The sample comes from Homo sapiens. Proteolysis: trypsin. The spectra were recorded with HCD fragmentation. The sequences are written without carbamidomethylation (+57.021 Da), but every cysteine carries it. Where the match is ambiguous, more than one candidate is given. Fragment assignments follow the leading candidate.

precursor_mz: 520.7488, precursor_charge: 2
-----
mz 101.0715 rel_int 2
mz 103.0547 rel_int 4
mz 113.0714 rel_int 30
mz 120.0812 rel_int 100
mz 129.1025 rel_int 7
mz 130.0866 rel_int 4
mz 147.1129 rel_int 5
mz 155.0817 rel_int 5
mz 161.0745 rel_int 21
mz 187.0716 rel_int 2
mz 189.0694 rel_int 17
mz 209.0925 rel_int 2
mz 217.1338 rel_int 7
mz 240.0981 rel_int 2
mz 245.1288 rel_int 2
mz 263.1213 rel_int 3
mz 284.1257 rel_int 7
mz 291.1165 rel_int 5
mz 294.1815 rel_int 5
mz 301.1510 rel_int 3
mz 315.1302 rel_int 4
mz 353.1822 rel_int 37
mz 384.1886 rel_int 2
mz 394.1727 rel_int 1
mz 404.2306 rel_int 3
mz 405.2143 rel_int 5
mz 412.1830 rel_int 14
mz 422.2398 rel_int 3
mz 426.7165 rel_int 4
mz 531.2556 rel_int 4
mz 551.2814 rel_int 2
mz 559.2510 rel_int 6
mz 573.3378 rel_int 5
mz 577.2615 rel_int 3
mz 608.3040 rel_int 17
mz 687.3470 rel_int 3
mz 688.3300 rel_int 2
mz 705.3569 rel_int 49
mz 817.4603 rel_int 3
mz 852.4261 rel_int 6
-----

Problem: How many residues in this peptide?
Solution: Its length is 9 residues.

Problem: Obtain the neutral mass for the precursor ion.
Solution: Taking the proton mass 1.00728 off the m/z and then multiplying by 2 gives 1039.483 Da.

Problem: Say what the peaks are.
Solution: 147.1129 (y_1), 294.1815 (y_2), 422.2398 (y_3), 551.2814 (y_4), 608.3040 (y_5), 705.3569 (y_6), 353.1822 (y_6(2+)), 852.4261 (y_7), 426.7165 (y_7(2+)), 189.0694 (b_2), 129.1025 (y_1-H2O), 130.0866 (y_1-NH3), 404.2306 (y_3-H2O), 405.2143 (y_3-NH3), 687.3470 (y_6-H2O), 688.3300 (y_6-NH3), 161.0745 (a_2), 155.0817 (int PG), 187.0716 (int GE), 217.1338 (int FP-CO), 245.1288 (int FP), 284.1257 (int PGE), 315.1302 (int GEQ), 412.1830 (int PGEQ), 559.2510 (int PGEQF), 101.0715 (Q immonium), 120.0812 (F immonium)

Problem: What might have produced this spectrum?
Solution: {"GMFPGEQFK": 0.99}